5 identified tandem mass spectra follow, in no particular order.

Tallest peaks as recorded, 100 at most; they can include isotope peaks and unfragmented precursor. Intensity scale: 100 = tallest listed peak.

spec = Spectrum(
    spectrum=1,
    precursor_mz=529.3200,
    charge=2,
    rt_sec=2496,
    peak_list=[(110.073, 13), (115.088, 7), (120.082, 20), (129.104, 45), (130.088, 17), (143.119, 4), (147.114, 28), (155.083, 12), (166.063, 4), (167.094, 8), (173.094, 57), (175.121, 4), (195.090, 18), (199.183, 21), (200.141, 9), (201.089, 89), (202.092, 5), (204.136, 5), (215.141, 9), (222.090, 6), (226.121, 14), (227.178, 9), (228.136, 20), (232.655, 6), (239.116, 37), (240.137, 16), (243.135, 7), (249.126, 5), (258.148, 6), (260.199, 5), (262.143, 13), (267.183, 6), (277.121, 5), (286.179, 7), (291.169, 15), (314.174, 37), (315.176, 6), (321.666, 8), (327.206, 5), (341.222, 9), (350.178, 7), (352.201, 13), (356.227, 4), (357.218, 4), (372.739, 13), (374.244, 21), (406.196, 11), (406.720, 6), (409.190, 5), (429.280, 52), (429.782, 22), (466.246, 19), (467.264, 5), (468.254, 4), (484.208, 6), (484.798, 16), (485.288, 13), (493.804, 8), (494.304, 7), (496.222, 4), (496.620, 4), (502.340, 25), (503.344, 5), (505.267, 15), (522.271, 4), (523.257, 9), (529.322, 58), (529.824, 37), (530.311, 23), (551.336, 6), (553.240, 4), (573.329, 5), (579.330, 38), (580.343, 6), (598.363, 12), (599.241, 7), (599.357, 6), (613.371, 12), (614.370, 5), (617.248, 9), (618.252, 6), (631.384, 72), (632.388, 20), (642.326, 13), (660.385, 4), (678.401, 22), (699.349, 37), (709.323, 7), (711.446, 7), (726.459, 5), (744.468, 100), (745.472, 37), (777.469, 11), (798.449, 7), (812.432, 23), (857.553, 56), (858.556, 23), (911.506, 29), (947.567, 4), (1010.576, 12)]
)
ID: AEIIEKNLK, 0.99
Share of listed intensity explained: 62%
What each peak is:
y1-H2O 129.10
y1-NH3 130.09
y1 147.11
a2 173.09
II-CO internal 199.18
NL-CO internal 200.14
b2 201.09
b2 iso1 202.09
EI-CO internal 215.14
II internal 227.18
NL internal 228.14
EK-H2O internal 240.14
EI internal 243.14
EK internal 258.15
y2 260.20
a3 286.18
b3 314.17
b3 iso1 315.18
y3-NH3 357.22
y6²⁺ 372.74
y3 374.24
y7²⁺ 429.28
y7²⁺ iso1 429.78
y8-H2O²⁺ 484.80
y8-NH3²⁺ 485.29
y8²⁺ 493.80
y8²⁺ iso1 494.30
y4 502.34
y4 iso1 503.34
precursor²⁺ 529.32
precursor²⁺ iso1 529.82
y5-H2O 613.37
y5-H2O iso1 614.37
y5 631.38
y5 iso1 632.39
y6-H2O 726.46
y6 744.47
y6 iso1 745.47
b7 798.45
y7 857.55
y7 iso1 858.56

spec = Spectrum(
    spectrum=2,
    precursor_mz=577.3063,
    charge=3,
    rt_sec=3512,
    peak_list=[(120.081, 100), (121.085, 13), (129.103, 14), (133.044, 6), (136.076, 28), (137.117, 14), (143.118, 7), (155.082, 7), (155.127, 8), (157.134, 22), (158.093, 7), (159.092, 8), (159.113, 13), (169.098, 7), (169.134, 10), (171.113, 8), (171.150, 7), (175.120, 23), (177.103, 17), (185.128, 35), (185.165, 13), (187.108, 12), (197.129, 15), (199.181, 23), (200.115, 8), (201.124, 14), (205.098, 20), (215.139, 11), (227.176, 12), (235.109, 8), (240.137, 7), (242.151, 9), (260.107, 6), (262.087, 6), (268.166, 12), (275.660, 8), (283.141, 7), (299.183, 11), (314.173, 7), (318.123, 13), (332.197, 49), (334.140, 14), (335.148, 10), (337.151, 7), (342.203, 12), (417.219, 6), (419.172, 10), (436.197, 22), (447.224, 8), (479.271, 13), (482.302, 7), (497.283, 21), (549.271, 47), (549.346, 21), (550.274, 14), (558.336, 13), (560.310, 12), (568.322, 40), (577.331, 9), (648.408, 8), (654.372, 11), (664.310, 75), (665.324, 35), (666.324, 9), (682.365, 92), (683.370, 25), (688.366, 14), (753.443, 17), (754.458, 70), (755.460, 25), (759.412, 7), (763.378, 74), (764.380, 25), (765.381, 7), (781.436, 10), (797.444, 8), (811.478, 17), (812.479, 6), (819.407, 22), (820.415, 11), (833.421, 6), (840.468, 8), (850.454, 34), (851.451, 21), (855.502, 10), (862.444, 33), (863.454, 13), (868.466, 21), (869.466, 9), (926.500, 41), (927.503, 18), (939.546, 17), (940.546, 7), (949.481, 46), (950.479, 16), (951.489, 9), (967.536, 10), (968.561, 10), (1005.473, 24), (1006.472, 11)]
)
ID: (+43.01)-RVPTANVSVVDLTC(+57.02)R, 0.99
Share of listed intensity explained: 46%
What each peak is:
C(cam) immonium 133.04
y1-NH3 158.09
VS-CO internal 159.11
VS-H2O internal 169.10
VP-CO internal 169.13
y1 175.12
VS internal 187.11
VP internal 197.13
b1 200.12
LT internal 215.14
TC(+57.02) internal 262.09
b5-H2O²⁺ 275.66
b2 299.18
VVD internal 314.17
y2-NH3 318.12
y3-NH3 419.17
y3 436.20
b4-H2O 479.27
b4 497.28
b5 568.32
a6 654.37
y5 664.31
b6 682.37
b6 iso1 683.37
a7 753.44
y6 763.38
y6 iso1 764.38
y6 iso2 765.38
b7 781.44
a8 840.47
b8-H2O 850.45
b8-H2O iso1 851.45
y7 862.44
y7 iso1 863.45
b8 868.47
b8 iso1 869.47
a9 939.55
a9 iso1 940.55
y8 949.48
y8 iso1 950.48
y8 iso2 951.49
b9 967.54

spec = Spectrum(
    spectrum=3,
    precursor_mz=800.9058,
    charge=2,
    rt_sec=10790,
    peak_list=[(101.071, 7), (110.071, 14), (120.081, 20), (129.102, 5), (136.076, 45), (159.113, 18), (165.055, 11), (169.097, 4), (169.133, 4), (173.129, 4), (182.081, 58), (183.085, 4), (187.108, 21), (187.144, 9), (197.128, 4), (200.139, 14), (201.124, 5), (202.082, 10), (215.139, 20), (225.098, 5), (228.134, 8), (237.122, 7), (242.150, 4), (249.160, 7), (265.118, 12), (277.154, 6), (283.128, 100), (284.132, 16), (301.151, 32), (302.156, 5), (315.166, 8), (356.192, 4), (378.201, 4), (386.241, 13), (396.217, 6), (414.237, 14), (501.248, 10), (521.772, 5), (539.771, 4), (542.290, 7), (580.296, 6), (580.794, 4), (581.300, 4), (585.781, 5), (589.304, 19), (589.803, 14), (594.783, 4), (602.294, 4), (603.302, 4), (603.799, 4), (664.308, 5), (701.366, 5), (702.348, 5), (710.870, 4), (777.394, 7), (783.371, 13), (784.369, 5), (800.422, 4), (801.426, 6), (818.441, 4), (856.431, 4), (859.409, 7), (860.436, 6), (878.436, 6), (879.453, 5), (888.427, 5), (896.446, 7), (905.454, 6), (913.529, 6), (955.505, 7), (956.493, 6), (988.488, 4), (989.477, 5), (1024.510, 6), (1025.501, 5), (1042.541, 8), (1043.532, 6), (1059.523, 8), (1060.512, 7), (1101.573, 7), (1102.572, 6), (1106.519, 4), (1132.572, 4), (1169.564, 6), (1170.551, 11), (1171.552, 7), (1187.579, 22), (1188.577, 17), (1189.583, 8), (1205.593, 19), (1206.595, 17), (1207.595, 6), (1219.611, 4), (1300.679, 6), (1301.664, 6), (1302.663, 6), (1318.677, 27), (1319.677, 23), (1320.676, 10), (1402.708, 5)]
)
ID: VSNLQYLHSYLTY, 0.99
Share of listed intensity explained: 77%
What each peak is:
Q immonium 101.07
H immonium 110.07
Y immonium 136.08
a2 159.11
b2-H2O 169.10
y1 182.08
y1 iso1 183.09
b2 187.11
LT-CO internal 187.14
LT-H2O internal 197.13
NL-CO internal 200.14
SN internal 202.08
LT internal 215.14
HS internal 225.10
NL internal 228.13
LQ internal 242.15
YL-CO internal 249.16
y2-H2O 265.12
YL internal 277.15
y2 283.13
y2 iso1 284.13
b3 301.15
b3 iso1 302.16
SNL internal 315.17
NLQ internal 356.19
y3-H2O 378.20
a4 386.24
y3 396.22
b4 414.24
YLHS internal 501.25
b9²⁺ 521.77
b5 542.29
y9-NH3²⁺ 585.78
b10-NH3²⁺ 594.78
b10²⁺ 603.30
b10²⁺ iso1 603.80
b12-H2O²⁺ 701.37
y6 783.37
y6 iso1 784.37
b7 818.44
y7-H2O 878.44
y7 896.45
b8 955.51
b9-H2O 1024.51
b9-NH3 1025.50
b9 1042.54
y8 1059.52
y9-H2O 1169.56
y9-NH3 1170.55
y9-NH3 iso1 1171.55
y9 1187.58
y9 iso1 1188.58
y9 iso2 1189.58
b10 1205.59
b10 iso1 1206.60
b10 iso2 1207.60
y10 1300.68
b11-NH3 1301.66
b11-NH3 iso1 1302.66
b11 1318.68
b11 iso1 1319.68
b11 iso2 1320.68
b12-NH3 1402.71

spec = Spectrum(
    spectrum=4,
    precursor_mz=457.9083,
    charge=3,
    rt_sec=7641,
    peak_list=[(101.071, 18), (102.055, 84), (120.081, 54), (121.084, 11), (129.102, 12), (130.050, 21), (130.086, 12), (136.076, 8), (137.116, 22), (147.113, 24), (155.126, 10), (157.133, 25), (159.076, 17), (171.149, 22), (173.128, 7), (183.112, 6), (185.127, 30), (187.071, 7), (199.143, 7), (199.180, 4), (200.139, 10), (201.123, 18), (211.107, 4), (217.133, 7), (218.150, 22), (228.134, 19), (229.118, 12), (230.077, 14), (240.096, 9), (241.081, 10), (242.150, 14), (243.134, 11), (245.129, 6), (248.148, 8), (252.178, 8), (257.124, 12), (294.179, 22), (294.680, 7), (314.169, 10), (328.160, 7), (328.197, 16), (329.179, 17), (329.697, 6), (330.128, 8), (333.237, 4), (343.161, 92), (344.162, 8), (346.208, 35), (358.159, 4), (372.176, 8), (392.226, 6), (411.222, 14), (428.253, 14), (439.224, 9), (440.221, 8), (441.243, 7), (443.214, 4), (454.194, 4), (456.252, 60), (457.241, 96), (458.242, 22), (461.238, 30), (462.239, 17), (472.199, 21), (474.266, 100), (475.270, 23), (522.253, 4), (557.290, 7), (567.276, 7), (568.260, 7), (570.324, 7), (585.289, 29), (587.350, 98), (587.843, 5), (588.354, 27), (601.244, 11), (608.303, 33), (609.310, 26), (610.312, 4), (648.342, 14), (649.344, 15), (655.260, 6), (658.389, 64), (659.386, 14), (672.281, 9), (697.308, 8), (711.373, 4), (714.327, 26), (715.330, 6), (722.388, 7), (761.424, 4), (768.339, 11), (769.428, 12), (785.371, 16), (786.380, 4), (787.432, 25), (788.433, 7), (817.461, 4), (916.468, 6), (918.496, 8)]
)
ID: LNDLEEALQQAK, 0.90
Share of listed intensity explained: 64%
What each peak is:
Q immonium 101.07
E immonium 102.06
y1-H2O 129.10
y1-NH3 130.09
y1 147.11
AL-CO internal 157.13
AL internal 185.13
a2 200.14
y2-NH3 201.12
b2-NH3 211.11
y2 218.15
b2 228.13
DL internal 229.12
ND internal 230.08
LQ internal 242.15
LE internal 243.13
QQ internal 257.12
y5²⁺ 294.18
y5²⁺ iso1 294.68
EAL internal 314.17
QQA internal 328.16
y3-H2O 328.20
y3-NH3 329.18
y6²⁺ 329.70
EEA internal 330.13
b3 343.16
b3 iso1 344.16
y3 346.21
DLE internal 358.16
LEE internal 372.18
b4-NH3 439.22
ALQQ internal 441.24
LEEA internal 443.21
y4-H2O 456.25
y4 474.27
y4 iso1 475.27
a5 557.29
b5-H2O 567.28
b5-NH3 568.26
y5-NH3 570.32
b5 585.29
y5 587.35
y5 iso1 588.35
y6 658.39
b6-NH3 697.31
b6 714.33
b6 iso1 715.33
b7-NH3 768.34
y7-H2O 769.43
b7 785.37
b7 iso1 786.38
y7 787.43
y7 iso1 788.43
y8 916.47

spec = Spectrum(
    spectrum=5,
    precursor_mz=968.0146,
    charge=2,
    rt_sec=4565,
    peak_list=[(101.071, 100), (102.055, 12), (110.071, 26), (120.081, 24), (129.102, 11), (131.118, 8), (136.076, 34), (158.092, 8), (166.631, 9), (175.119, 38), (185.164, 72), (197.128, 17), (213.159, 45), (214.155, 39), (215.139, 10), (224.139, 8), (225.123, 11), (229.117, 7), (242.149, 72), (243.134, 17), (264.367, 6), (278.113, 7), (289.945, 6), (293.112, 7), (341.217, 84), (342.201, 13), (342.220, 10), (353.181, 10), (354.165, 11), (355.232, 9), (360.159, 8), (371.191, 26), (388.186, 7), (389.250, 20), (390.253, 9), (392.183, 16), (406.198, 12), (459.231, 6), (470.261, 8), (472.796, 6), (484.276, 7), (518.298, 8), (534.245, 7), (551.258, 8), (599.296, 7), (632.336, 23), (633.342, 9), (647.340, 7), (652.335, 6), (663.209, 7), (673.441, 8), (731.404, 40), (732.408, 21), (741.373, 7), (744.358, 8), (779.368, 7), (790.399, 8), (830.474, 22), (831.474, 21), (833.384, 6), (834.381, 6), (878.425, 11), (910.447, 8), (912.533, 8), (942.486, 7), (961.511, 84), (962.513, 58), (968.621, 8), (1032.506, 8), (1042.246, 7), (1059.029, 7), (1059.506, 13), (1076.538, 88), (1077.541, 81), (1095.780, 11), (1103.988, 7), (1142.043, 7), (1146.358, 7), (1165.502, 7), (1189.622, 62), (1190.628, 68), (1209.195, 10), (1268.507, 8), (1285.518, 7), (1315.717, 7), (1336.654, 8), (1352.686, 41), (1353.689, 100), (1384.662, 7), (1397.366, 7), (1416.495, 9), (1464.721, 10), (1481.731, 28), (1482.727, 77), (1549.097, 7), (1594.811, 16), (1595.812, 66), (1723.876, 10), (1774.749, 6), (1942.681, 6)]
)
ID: VLQLEYLDMVVNETLR, 0.99
Share of listed intensity explained: 58%
What each peak is:
Q immonium 101.07
E immonium 102.06
Y immonium 136.08
y1-NH3 158.09
y1 175.12
a2 185.16
b2 213.16
b3 341.22
b3 iso1 342.22
QLE-H2O internal 353.18
LQL internal 355.23
LDM internal 360.16
QLE internal 371.19
LEY-H2O internal 388.19
y3 389.25
y3 iso1 390.25
YLD internal 392.18
LEY internal 406.20
LQLE internal 484.28
y4 518.30
y5 632.34
y5 iso1 633.34
y6 731.40
y6 iso1 732.41
y12²⁺ 741.37
y7 830.47
y7 iso1 831.47
y8 961.51
y8 iso1 962.51
y9-NH3 1059.51
y9 1076.54
y9 iso1 1077.54
y10 1189.62
y10 iso1 1190.63
y11 1352.69
y12 1481.73
y13 1594.81

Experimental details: This sample is of Homo sapiens origin. Ion dissociation was performed by HCD.